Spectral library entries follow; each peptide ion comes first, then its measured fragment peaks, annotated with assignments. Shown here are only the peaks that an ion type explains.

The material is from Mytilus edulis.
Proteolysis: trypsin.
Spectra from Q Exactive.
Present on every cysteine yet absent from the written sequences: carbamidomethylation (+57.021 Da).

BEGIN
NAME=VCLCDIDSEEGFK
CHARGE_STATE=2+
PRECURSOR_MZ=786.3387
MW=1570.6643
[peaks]
120.081  18 Imm-F; 129.102  12 y1-18; 130.086  8 y1-17; 133.042  15 Imm-C(cam); 147.112  13 y1; 232.111  32 a2; 246.127  60 CL-28 internal; 260.106  96 b2; 274.122  19 CL internal; 276.065  19 CD internal
294.179  11 y2; 351.202  33 y3; 373.188  13 b3; 389.148  22 LCD internal; 434.151  10 CLC internal; 462.233  11 y4-18; 480.245  31 y4; 504.176  8 CDID internal; 549.176  10 CLCD internal; 609.285  13 y5
678.305  9 y6-18; 696.319  53 y6; 811.346  62 y7; 924.431  44 y8; 1039.456  58 y9; 1181.470  4 y10-18; 1199.487  100 y10; 1312.571  79 y11
END
Certainty: 99%

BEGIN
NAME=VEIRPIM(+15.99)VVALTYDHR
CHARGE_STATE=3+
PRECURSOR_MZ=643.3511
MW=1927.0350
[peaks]
136.075  11 Imm-Y; 175.118  30 y1; 201.123  19 a2; 229.117  16 b2; 312.176  100 y2; 354.721  7 b6^2; 428.241  38 b7^2; 477.777  11 b8^2; 498.301  11 b4; 590.264  14 y4
680.438  8 a6; 691.311  38 y5; 708.439  24 b6; 791.473  7 b7-64; 804.395  39 y6; 855.471  45 b7; 858.413  7 y7-17; 875.434  70 y7; 890.545  7 b8-64; 926.549  24 a8
954.552  36 b8; 974.499  19 y8; 1073.583  7 y9; 1124.657  13 b10
END
Certainty: 99%

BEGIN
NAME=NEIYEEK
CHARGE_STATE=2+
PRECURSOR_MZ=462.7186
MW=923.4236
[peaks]
84.044  15 Imm-E-18; 84.081  26 Imm-K-17; 86.096  100 Imm-L/I; 87.055  29 a1; 102.055  28 Imm-E; 129.102  30 y1-18; 130.086  16 y1-17; 136.075  26 Imm-Y; 147.112  24 y1; 216.097  35 a2
226.081  15 b2-18; 244.091  25 b2; 258.144  36 y2-18; 276.154  37 y2; 387.186  29 y3-18; 405.198  15 y3; 406.195  7 EIY internal; 422.152  3 YEE internal; 568.259  65 y4; 681.340  23 y5
END
Certainty: 98%

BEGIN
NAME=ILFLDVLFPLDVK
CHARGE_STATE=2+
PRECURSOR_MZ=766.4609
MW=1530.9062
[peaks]
120.080  59 Imm-F; 129.101  10 y1-18; 130.086  8 y1-17; 147.112  12 y1; 187.107  5 DV-28 internal; 199.180  58 a2; 201.121  3 LD-28 internal; 211.143  4 PL internal; 215.101  4 DV internal; 227.174  74 b2
229.118  4 LD internal; 233.164  36 LF-28 internal; 246.179  13 y2; 261.158  26 LF internal; 326.169  37 PLD internal; 328.185  23 LDV internal; 358.208  3 LFP internal; 361.207  11 y3; 374.243  24 b3; 376.184  18 FLD internal
425.238  16 PLDV internal; 441.270  5 LDVL internal; 473.235  9 FPLD internal; 474.294  3 y4; 475.251  10 FLDV internal; 489.266  10 LFLD internal; 571.342  100 y5; 602.347  3 b5; 700.392  3 y6-18; 718.408  49 y6
831.489  25 y7; 930.563  14 y8; 1045.590  43 y9; 1158.662  21 y10; 1305.737  22 y11
END
Certainty: 99%

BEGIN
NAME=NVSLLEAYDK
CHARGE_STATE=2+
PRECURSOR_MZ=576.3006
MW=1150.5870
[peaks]
84.045  10 Imm-E-18; 84.081  50 Imm-K-17; 86.097  77 Imm-L/I; 87.056  8 a1; 88.039  13 Imm-D; 102.055  9 Imm-E; 129.102  52 y1-18; 130.086  14 y1-17; 136.075  25 Imm-Y; 147.112  25 y1
173.128  14 SL-28 internal; 183.112  4 SL-18 internal; 186.123  100 a2; 197.091  5 b2-17; 199.180  4 LL-28 internal; 201.123  17 SL internal; 214.118  19 b2; 215.139  6 LE-28 internal; 227.174  4 LL internal; 243.132  10 LE internal
244.129  5 y2-18; 262.139  15 y2; 283.140  12 b3-18; 284.124  5 b3-17; 314.170  8 LEA internal; 314.206  9 SLL internal; 425.200  17 y3; 443.250  6 SLLE internal; 496.237  18 y4; 607.269  5 y5-18
625.282  13 y5; 738.365  17 y6; 851.446  8 y7; 921.458  4 y8-17; 938.479  45 y8
END
Certainty: 99%